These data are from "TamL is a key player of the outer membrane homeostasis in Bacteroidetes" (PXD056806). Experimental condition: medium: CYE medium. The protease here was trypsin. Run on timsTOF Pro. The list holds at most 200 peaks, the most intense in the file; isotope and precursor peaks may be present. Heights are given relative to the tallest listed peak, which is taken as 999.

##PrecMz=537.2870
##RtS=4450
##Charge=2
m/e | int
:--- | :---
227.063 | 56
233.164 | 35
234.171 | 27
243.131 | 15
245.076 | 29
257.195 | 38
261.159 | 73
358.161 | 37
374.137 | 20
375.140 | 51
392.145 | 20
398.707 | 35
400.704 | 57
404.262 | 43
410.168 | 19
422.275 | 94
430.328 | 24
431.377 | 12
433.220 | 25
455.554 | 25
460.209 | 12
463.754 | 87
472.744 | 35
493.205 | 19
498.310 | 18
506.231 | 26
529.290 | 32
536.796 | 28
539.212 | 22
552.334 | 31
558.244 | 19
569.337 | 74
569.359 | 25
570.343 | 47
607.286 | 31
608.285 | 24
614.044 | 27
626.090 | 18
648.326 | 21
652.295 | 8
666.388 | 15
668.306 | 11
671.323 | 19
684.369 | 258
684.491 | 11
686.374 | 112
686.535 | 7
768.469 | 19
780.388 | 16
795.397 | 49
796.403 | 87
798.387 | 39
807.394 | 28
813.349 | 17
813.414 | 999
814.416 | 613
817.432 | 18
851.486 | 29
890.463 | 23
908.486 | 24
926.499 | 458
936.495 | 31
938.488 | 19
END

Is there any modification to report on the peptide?
No, none to report.

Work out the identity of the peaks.
y3+ (422.275); y4+ (569.337); y5+ (684.369); y6+ (813.414); y7+ (926.499); y7++ (463.754); b2+ (261.159); b5+ (652.295); y2-H2O+ (257.195); y3-H2O+ (404.262); y6-H2O+ (795.397); y7-H2O+ (908.486); a2+ (233.164); internal-LE (243.131); internal-ED (245.076); internal-LED (358.161); internal-EDF (392.145); internal-DFF (410.168); internal-EDFF (539.212); y4+ M+1 (570.343); y6+ M+1 (814.416)

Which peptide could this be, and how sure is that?
1. FLEDFFKK (prob. 0.99)

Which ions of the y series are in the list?
y3, y4, y5, y6 and y7.

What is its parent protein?
Peptidase family M28 (SAMN05444388_103440, A0A1M5LFZ9), residues 73 to 80 (other genes whose proteins hold it: 1).